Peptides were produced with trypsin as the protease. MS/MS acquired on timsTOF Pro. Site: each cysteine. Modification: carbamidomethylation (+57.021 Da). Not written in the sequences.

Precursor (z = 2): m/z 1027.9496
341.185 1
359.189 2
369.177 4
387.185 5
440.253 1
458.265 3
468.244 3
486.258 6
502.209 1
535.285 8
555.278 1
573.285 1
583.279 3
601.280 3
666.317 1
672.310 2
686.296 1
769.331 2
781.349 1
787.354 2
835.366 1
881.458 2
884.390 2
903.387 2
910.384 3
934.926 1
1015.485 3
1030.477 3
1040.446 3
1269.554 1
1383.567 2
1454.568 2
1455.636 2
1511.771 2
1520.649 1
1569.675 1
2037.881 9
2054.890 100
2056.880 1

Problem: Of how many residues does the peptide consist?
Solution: Residue count: 19.

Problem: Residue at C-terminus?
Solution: Lysine, K.

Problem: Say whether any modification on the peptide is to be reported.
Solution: No.

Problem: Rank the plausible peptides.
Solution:
- EGTVVDADDLMQDMTDTAK [99%]

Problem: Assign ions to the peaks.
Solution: 369.177 [b4-H2O], 387.185 [b4], 458.265 [a5], 468.244 [b5-H2O], 486.258 [b5], 535.285 [y5], 583.279 [b6-H2O], 601.280 [b6], 666.317 [y6], 672.310 [b7], 769.331 [b8-H2O], 781.349 [y7], 787.354 [b8], 884.390 [y16²⁺], 934.926 [y17²⁺], 1040.446 [y9], 1383.567 [y12], 1520.649 [b14], 1569.675 [y14], 2054.890 [p]

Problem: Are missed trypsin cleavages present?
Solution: Zero missed sites.

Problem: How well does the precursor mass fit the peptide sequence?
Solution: We calculate m/z 1027.9483, so the error is +1.3 ppm.

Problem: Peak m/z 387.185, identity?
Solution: m/z 387.185, ion b4, the first 4 residues (EGTV), charge 1+.

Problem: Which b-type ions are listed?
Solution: b4, b5, b6, b7, b8 and b14.